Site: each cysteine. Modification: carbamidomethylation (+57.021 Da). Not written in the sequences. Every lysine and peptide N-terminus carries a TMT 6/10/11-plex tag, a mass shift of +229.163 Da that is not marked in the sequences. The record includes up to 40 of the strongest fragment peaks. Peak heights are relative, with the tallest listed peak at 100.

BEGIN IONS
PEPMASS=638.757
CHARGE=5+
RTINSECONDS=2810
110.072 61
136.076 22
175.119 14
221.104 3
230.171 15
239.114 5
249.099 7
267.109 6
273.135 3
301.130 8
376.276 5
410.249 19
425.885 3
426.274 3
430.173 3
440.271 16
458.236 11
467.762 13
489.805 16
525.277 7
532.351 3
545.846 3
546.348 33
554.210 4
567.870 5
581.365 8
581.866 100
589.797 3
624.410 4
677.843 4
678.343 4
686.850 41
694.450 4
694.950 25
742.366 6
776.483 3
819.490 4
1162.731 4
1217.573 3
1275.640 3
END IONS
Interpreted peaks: y1+ +R = 175.119; y5+ = 819.490; y5++ = 410.249; y6++ +D = 467.762; y7++ +D = 525.277; y8++ +E = 589.797; y9+ +P = 1275.640; y9+++ = 425.885; y10++ +P = 686.850; y10+++ = 458.236; b3++ +KYE = 440.271; b4++ +V = 489.805; b5++ +L = 546.348; b6+ +A = 1162.731; b6++ = 581.866; b8++ +LL = 694.950; b9++ +Y = 776.483; y10-H2O++ = 677.843; y10-NH3++ = 678.343; y11-H2O++ = 742.366; HE-CO internal = 239.114; HE-H2O internal = 249.099; HE internal = 267.109; YH-CO internal = 273.135; YH internal = 301.130; YHE internal = 430.173; PPEDD internal = 554.210; imm(H) = 110.072; imm(Y) = 136.076; tag ion = 230.171
Ranked matches:
1. KYEVLALLYHEPPEDDKASQ[+0.9840]R (95%)
Molecular formula: C136[13C]12H232N31[15N]3O43; Calculated monoisotopic mass: 3188.7326 Da; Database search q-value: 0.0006; Precursor neutral mass: 3188.749 Da; Order taken from the database: K1-E3, H10-E11, K17-Q20

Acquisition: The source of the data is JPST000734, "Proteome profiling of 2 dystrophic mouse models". The sample comes from Mus musculus. Cleaved with trypsin. Run on Q Exactive, fragmented with HCD.